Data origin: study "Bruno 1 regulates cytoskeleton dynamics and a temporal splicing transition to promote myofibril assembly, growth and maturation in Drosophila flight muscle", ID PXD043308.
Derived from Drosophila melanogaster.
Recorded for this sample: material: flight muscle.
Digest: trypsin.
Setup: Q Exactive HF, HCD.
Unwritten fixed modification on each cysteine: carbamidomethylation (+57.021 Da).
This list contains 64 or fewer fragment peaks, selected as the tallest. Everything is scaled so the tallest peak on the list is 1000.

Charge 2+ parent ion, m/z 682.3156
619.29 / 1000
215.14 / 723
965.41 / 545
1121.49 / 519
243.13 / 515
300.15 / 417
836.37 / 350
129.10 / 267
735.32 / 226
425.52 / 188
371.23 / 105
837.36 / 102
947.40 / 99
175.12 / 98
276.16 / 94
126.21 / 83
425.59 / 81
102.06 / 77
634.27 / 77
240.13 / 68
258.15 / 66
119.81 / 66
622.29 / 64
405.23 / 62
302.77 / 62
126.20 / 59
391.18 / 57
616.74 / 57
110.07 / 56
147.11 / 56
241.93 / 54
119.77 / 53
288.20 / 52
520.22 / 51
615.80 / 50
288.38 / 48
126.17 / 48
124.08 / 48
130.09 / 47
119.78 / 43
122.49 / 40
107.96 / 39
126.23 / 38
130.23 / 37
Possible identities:
  LEGVETTNEDQ(deam)K 99%
Elemental formula: C55H90N14O26
Calculated mass: 1362.6151 Da
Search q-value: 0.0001
Residues the ladder does not order: L1-E2, E5-T6
Peak labels: immonium E = 102.06, y1-18 = 129.10, y1-17 = 130.09, y1 = 147.11, a2 = 215.14, b2 = 243.13, y2-18 = 258.15, y2 = 276.16, b3 = 300.15, y3 = 391.18, y4 = 520.22, y5 = 634.27, y6 = 735.32, y8-18 = 947.40, y8 = 965.41, y10 = 1121.49